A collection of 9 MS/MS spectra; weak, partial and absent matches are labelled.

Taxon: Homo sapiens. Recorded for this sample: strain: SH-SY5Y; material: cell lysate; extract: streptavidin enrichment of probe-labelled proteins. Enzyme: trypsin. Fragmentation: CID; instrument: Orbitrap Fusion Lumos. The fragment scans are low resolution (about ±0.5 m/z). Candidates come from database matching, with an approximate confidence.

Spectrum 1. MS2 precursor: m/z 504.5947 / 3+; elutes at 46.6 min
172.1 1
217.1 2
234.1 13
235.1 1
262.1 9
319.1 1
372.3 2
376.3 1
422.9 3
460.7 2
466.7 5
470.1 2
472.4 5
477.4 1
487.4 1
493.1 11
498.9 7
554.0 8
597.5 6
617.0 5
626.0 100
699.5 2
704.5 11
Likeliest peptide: NFGSYVTHETK(tmt) (prob. 0.99)
Theoretical neutral mass: 1510.7619 Da | Precursor neutral mass: 1510.762 Da
Identified fragments: 626.0 y9++; 234.1 a2; 262.1 b2; 554.0 y7++; 498.9 p-H2O+++; 597.5 y8++; 472.4 y6++; 466.7 y10+++; 617.0 y9-H2O++; 422.9 y5++; 699.5 y10++

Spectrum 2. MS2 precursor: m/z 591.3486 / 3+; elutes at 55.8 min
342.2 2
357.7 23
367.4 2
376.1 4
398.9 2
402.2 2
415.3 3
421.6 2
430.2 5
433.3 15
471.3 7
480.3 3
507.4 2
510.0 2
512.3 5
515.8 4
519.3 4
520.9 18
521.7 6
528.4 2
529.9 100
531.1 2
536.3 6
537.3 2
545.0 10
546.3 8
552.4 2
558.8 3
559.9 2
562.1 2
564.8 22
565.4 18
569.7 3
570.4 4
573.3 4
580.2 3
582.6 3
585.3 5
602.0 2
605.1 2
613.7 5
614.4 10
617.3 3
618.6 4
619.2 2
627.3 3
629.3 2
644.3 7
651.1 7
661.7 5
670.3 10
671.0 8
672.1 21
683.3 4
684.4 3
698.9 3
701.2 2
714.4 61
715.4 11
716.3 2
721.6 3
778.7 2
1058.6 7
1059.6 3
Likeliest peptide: SENVDVGK(tmt)PALGK(tmt) (prob. 0.99)
Theoretical neutral mass: 1771.0245 Da | Precursor neutral mass: 1771.024 Da
Identified fragments: 529.9 b8++; 714.4 y5; 357.7 y5++; 564.8 y7++; 672.1 y9++; 520.9 b8-H2O++; 433.3 y2; 715.4 y5 isotope; 670.3 b11++; 614.4 y8++; 546.3 y3; 1058.6 b8; 644.3 b6; 536.3 y6++; 430.2 b4; 683.3 b7-H2O; 698.9 b12++; 721.6 y10++; 415.3 y2-H2O; 1059.6 b8 isotope

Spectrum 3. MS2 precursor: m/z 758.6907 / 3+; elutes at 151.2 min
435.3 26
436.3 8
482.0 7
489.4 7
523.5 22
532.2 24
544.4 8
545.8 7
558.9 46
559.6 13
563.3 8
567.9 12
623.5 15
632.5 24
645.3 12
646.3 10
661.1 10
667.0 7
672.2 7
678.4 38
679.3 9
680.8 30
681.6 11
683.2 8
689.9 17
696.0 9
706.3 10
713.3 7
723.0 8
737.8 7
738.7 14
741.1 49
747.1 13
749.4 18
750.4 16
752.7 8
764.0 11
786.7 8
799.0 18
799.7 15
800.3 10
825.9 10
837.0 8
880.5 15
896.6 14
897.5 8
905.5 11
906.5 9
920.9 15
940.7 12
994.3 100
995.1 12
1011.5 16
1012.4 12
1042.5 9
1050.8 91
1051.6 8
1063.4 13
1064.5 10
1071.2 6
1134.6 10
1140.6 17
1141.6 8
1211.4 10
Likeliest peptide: (tmt)-GQN(deam)DLM(ox)GTAEDFADQFLR (prob. 0.85) or (tmt)-GQ(deam)NDLM(ox)GTAEDFADQFLR (prob. 0.10)
Theoretical neutral mass: 2273.0473 Da | Precursor neutral mass: 2273.050 Da
Identified fragments for the first candidate: 994.3 b16++ or y17++; 1050.8 b17++; 558.9 b9-H2O++; 678.4 y5; 680.8 b11-H2O++; 435.3 y3; 632.5 b10++; 749.4 y6; 799.0 b13++; 689.9 b11++; 1140.6 y9; 1011.5 y8; 623.5 b10-H2O++; 896.6 y7; 1063.4 b8; 567.9 b9++; 645.3 b4; 1012.4 y8 isotope; 905.5 b6; 1134.6 b9; 1064.5 b8 isotope; 679.3 y5 isotope; 563.3 y4; 1141.6 y9 isotope; 436.3 y3 isotope; 897.5 y7 isotope

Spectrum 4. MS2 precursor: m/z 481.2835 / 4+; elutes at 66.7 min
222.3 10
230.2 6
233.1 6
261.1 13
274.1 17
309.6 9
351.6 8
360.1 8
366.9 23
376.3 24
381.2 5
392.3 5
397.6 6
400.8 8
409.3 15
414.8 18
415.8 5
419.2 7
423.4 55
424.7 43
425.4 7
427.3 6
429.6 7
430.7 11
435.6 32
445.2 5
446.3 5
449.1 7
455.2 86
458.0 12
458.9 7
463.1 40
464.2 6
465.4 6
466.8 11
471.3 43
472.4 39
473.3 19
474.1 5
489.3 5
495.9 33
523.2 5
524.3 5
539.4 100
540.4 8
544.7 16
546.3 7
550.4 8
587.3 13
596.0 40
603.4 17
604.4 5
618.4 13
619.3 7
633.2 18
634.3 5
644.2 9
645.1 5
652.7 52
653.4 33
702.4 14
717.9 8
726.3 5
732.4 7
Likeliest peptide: K(tmt)LFNLSK(tmt)EDDVR (prob. 0.90)
Theoretical neutral mass: 1921.1039 Da | Precursor neutral mass: 1921.105 Da
Identified fragments: 539.4 y7++; 423.4 b5++; 652.7 y9++; 471.3 b2; 596.0 y8++; 495.9 y6++; 435.6 y9+++; 366.9 b4++; 633.2 y5; 274.1 y2; 618.4 b3; 430.7 b7+++; 466.8 b6++; 309.6 b3++; 550.4 b10+++; 619.3 b3 isotope; 732.4 b4; 634.3 y5 isotope; 726.3 y10++

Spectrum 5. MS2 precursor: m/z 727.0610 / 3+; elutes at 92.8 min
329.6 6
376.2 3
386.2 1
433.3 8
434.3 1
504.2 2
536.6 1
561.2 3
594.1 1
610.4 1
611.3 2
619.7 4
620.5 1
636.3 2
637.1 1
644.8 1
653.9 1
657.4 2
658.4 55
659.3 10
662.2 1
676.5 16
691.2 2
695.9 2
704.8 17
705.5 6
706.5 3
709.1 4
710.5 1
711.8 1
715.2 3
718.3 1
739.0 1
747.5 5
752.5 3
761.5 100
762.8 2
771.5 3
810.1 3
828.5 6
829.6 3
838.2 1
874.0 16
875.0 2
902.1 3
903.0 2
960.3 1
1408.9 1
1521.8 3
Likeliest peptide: K(tmt)DC(cam)EVVM(ox)MIGLPGAGK(tmt) (prob. 0.55) or K(tmt)DC(cam)EVVMM(ox)IGLPGAGK(tmt) (prob. 0.35) or (tmt)-KDC(cam)EVVM(ox)MIGLPGAGK(tmt) (prob. 0.05)
Precursor neutral mass: 2178.161 Da
Identified fragments for the first candidate: 761.5 b11++; 658.4 y5; 704.8 b10++; 676.5 b9++; 874.0 b14++; 659.3 y5 isotope; 433.3 y2; 828.5 y7; 329.6 y5++; 619.7 b8++; 771.5 y6; 1521.8 b11; 752.5 b11-H2O++; 376.2 y1; 810.1 b12++; 561.2 y4; 829.6 y7 isotope; 504.2 y3; 695.9 b10-H2O++; 434.3 y2 isotope

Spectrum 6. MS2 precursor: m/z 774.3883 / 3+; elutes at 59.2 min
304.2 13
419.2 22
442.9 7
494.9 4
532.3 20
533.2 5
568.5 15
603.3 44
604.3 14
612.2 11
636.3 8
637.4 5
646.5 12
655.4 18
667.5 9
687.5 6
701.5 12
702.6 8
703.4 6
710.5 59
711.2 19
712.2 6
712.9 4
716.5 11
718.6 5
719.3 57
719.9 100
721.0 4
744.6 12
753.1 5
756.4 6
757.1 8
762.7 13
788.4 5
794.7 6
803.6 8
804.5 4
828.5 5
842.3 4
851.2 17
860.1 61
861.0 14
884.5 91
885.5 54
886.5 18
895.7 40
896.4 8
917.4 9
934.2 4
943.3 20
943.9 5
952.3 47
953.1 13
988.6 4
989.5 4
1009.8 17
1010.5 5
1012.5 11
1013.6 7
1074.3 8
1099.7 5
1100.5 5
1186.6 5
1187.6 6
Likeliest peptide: K(tmt)TDDVEAM(ox)SSQPALALDER (prob. 0.95)
Theoretical neutral mass: 2320.1419 Da | Precursor neutral mass: 2320.143 Da
Identified fragments: 884.5 y8; 860.1 b14++; 710.5 b11-H2O++; 719.3 b11++; 885.5 y8 isotope; 952.3 b16++; 603.3 y5; 895.7 b15++; 419.2 y3; 532.3 y4; 655.4 b10++; 851.2 b14-H2O++; 1009.8 b17++; 568.5 b8++; 604.3 y5 isotope; 304.2 y2; 646.5 b10-H2O++; 612.2 b9++; 716.5 y6; 1012.5 y9; 917.4 b6; 667.5 y12++; 803.6 b13++; 1074.3 b18++; 1013.6 y9 isotope; 442.9 y8++; 533.2 y4 isotope; 1099.7 y10; 1186.6 y11; 788.4 b5; 988.6 b7; 494.9 b7++

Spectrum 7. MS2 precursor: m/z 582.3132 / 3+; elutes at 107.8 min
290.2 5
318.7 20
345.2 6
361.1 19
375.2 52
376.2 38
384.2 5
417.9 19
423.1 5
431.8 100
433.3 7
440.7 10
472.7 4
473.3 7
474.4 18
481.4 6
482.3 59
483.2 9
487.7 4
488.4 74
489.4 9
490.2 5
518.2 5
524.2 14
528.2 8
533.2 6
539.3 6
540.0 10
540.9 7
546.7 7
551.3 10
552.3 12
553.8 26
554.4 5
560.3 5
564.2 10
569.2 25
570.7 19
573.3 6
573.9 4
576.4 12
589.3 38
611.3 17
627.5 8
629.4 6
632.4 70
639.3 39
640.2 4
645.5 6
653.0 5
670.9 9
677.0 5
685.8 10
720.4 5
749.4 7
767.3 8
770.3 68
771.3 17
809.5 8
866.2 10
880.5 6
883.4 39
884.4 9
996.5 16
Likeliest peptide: (tmt)-N(deam)HPGLLLMDTTFR (prob. 0.99)
Theoretical neutral mass: 1743.9181 Da | Precursor neutral mass: 1743.918 Da
Identified fragments: 431.8 b6++; 488.4 b7++; 632.4 y11++; 770.3 y6; 482.3 b2; 375.2 b5++; 883.4 y7; 639.3 y5; 553.8 b8++; 318.7 b4++; 771.3 y6 isotope; 611.3 b9++; 996.5 y8; 524.2 y4; 576.4 p-H2O+++; 551.3 a3; 483.2 b2 isotope; 884.4 y7 isotope; 749.4 b5; 345.2 b1; 290.2 b3++; 640.2 y5 isotope

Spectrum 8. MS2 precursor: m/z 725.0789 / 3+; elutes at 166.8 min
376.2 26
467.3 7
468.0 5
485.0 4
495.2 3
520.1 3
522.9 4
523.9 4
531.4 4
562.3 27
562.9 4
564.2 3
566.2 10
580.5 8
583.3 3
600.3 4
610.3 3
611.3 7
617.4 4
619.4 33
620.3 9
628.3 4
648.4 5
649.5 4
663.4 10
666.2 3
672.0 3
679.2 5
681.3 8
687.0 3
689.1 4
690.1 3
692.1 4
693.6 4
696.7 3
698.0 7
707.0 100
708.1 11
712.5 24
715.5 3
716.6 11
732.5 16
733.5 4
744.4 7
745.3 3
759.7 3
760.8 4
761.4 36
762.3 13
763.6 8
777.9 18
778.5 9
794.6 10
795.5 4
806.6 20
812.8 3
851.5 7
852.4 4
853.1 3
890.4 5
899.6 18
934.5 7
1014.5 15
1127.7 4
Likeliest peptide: LQEYNIPGVIQSVIGWK(tmt) (prob. 0.99)
Theoretical neutral mass: 2172.2146 Da | Precursor neutral mass: 2172.215 Da
Identified fragments: 707.0 y11++; 761.4 b6; 619.4 y3; 562.3 y2; 376.2 y1; 712.5 b13-H2O++; 806.6 b15++; 899.6 b16++; 777.9 b14++; 732.5 y4; 1014.5 b9; 762.3 b6 isotope; 580.5 y8++; 744.4 b6-NH3; 648.4 b5; 733.5 y4 isotope; 1127.7 b10; 628.3 b11++; 745.3 b6-NH3 isotope

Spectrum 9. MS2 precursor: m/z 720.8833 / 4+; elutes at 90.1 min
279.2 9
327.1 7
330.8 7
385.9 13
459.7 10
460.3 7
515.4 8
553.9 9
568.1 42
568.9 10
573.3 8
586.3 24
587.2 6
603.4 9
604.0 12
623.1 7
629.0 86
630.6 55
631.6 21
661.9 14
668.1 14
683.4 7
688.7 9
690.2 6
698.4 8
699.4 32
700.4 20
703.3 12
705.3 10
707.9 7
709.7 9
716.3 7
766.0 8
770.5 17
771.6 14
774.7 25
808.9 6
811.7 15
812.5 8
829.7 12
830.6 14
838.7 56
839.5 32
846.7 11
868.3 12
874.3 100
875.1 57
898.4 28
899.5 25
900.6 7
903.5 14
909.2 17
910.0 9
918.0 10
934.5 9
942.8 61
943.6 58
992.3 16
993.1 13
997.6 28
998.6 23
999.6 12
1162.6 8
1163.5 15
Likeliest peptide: (tmt)-DLGALAQVHAEN(deam)GDIVEEEQK(tmt)R (prob. 0.99)
Theoretical neutral mass: 2879.5031 Da | Precursor neutral mass: 2879.504 Da
Identified fragments: 874.3 y13++; 629.0 y14+++; 942.8 y14++; 838.7 y12++; 630.6 y8++; 568.1 b9++; 699.4 b5; 997.6 b8; 898.4 b7; 586.3 b4; 770.5 b6; 992.3 y15++; 811.7 b14++; 661.9 y15+++; 668.1 b11++; 603.4 b10++; 330.8 y3++; 587.2 b4 isotope